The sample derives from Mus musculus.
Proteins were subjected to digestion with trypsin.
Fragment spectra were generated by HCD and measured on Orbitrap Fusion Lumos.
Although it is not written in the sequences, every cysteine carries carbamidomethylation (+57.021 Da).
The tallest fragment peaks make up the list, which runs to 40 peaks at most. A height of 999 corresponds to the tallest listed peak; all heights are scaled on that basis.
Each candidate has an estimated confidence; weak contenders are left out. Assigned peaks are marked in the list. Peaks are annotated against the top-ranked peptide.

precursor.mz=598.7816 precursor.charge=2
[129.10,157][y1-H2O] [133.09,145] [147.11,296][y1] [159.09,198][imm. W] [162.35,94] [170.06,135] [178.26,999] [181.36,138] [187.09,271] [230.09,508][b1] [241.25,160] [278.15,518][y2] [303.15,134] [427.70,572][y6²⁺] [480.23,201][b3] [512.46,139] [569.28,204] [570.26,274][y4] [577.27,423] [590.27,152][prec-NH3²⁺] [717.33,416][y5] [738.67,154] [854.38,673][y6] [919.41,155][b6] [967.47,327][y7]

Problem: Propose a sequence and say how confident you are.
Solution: [Carbamyl]-WLHFYEMK, 0.90